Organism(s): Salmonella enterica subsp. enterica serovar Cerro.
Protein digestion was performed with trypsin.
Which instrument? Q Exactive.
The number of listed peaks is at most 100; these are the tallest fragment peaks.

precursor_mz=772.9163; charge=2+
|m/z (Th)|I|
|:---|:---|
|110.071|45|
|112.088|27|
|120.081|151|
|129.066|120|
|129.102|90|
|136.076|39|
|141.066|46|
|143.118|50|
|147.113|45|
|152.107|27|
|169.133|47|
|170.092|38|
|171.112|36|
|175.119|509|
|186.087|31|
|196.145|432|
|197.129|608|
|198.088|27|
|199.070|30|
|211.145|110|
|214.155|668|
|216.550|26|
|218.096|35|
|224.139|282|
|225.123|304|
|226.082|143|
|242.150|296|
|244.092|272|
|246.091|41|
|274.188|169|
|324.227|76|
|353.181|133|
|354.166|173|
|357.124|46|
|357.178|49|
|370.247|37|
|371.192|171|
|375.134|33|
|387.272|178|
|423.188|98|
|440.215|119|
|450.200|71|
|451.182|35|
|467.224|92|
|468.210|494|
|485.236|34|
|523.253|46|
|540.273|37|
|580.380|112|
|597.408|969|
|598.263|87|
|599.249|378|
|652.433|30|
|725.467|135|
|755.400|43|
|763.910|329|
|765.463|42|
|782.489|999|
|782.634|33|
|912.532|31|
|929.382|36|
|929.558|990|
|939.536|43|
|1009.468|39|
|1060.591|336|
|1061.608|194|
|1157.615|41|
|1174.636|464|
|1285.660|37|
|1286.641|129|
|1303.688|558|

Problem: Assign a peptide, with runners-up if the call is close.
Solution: QLENMFGQPLLVR
Match probability: 99%
Next best: nothing close

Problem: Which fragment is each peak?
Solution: 782.489 y7, 929.558 y8, 597.408 y5, 214.155 a2, 1303.688 y11, 175.119 y1, 468.210 b4-NH3, 1174.636 y10, 599.249 b5-NH3, 1060.591 y9, 763.910 prec-H2O++, 225.123 b2-NH3, 242.150 b2, 224.139 b2-H2O, 244.092 int(EN), 387.272 y3, 354.166 b3-NH3, 371.192 b3, 274.188 y2, 120.081 imm F, 226.082 int(EN-H2O), 725.467 y6, 353.181 b3-H2O, 580.380 y5-NH3, 211.145 int(PL), 467.224 b4-H2O, 598.263 b5-H2O, 324.227 int(PLL), 357.178 int(LEN), 357.124 int(ENM-H2O), 765.463 y7-NH3, 1157.615 y10-NH3, 246.091 int(NM), 370.247 y3-NH3, 218.096 int(NM-CO), 485.236 b4, 375.134 int(ENM), 912.532 y8-NH3, 186.087 int(GQ), 112.088 imm R-NH3

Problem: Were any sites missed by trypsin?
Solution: Zero missed sites.